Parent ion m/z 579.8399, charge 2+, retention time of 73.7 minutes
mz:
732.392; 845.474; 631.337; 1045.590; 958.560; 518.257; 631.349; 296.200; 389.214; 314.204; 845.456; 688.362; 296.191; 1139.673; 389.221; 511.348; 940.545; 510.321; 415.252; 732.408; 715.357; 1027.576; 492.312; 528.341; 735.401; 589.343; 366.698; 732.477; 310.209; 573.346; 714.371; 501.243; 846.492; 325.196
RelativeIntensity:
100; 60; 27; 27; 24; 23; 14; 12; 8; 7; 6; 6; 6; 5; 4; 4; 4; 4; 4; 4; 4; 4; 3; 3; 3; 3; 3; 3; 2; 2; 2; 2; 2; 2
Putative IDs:
  ISLITLEVDR | very strong
PTMs: none | Elemental formula: C51H91N13O17 | Theoretical neutral mass: 1157.6656 Da | Precursor mass error: -0.3 ppm | Matched intensity: 80% | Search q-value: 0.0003 | Order not shown by the fragments: V8-R10
Annotated peaks:
| m/z | ion |
|---|---|
| 389.214 | y3 |
| 518.257 | y4 |
| 631.337 | y5 |
| 732.392 | y6 |
| 366.698 | y6++ |
| 845.474 | y7 |
| 958.560 | y8 |
| 1045.590 | y9 |
| 314.204 | b3 |
| 528.341 | b5 |
| 714.371 | y6-H2O |
| 715.357 | y6-NH3 |
| 940.545 | y8-H2O |
| 1027.576 | y9-H2O |
| 296.200 | b3-H2O |

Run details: Digest: trypsin. Instrument = timsTOF HT.